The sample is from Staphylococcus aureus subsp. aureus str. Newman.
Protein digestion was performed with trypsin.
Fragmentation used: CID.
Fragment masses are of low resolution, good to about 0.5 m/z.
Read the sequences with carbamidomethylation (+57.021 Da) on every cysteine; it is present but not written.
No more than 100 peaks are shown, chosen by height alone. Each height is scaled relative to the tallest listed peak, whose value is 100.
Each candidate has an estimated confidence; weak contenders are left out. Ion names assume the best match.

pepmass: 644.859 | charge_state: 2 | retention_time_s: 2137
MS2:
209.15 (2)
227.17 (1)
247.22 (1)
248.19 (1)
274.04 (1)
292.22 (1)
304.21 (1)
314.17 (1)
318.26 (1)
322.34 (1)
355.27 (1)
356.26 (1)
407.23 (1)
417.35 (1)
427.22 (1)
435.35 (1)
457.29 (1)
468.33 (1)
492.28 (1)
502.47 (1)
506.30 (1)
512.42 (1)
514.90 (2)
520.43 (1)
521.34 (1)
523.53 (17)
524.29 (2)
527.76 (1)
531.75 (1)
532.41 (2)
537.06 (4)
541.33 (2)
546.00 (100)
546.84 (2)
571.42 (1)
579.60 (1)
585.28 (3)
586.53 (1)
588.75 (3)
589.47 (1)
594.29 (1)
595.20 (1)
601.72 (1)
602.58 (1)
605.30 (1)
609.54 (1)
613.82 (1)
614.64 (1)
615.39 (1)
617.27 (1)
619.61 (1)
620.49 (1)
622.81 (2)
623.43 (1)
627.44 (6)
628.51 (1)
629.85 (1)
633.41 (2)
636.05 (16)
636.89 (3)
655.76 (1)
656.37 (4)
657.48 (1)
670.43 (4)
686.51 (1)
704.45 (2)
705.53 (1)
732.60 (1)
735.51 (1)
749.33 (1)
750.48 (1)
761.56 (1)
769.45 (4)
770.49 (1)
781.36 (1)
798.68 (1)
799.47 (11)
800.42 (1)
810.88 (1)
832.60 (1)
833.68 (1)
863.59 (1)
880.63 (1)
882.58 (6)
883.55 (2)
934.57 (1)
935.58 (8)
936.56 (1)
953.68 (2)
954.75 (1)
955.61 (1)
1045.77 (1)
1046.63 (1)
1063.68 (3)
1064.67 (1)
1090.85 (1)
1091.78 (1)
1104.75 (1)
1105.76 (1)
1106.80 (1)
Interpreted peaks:
- 585.28: y7
- 656.37: y8 +A
- 769.45: y9 +I
- 882.58: y10 +L
- 953.68: y11 +A
- 546.00: y12²⁺ +H
- 633.41: b6
- 935.58: y11-H2O
- 636.05: precursor-H2O²⁺
- 657.48: y8 13C
- 770.49: y9 13C
- 883.55: y10 13C
- 954.75: y11 13C
Peptide candidates: {"TPHALIAGATGSGK(+8.01)": 0.99}
Theoretical neutral mass: 1287.7026 Da
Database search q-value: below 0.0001
Protein: FtsK/SpoIIIE (DNA translocase stage III) family protein (NWMN_1634, A0A0H3K908)
Location: 958-971
Protein's organism: Staphylococcus aureus
Observed mass: 1287.703 Da
Stretches of unproven order: T1-P2, G8-K14